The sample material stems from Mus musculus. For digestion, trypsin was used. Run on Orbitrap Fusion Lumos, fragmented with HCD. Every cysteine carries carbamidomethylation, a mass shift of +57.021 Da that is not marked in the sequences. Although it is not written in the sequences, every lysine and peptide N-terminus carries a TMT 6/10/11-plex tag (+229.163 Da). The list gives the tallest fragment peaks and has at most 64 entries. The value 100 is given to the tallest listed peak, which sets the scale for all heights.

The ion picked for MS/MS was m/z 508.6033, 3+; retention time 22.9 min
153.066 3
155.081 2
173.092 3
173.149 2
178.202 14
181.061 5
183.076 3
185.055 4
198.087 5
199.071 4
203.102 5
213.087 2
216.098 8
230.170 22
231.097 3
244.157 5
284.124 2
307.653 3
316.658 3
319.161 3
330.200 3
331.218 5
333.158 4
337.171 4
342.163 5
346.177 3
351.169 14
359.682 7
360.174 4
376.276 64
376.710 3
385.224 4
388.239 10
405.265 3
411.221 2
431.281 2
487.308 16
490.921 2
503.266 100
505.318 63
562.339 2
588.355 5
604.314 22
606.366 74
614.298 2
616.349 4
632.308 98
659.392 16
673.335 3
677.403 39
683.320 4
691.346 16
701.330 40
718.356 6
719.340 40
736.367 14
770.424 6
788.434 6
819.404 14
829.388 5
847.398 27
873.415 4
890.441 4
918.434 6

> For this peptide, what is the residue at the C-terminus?
That is lysine (K).

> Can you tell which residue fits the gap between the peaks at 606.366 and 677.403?
The residue mass of alanine (A) is 71.037, which matches the gap of 71.037.

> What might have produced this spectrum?
TGDESQATEK
Confidence in the match: confident
Competing matches: none found

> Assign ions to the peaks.
internal AT-H2O 155.081, internal AT 173.092, internal SQ-H2O 198.087, internal TE-CO 203.102, internal TE-H2O 213.087, internal SQ 216.098, intact tag 230.170, internal TE 231.097, y2-H2O++ 244.157, y4-H2O++ 330.200, b1 331.218, y1 376.276, b2 388.239, y2-H2O 487.308, b3 503.266, y2 505.318, y3-H2O 588.355, a4 604.314, y3 606.366, b4-H2O 614.298, b4 632.308, y4-H2O 659.392, y4 677.403, a5 691.346, b5-H2O 701.330, b5 719.340, y5-NH3 788.434, a6 819.404, b6-H2O 829.388, b6 847.398, a7 890.441, b7 918.434

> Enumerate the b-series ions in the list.
b1, b2, b3, b4, b5, b6 and b7.

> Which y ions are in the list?
y1, y2, y3 and y4.

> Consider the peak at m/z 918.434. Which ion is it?
mz=918.434; ion=b7; description=the first 7 residues (TGDESQA), charge 1+

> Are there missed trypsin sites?
Missed sites: 0.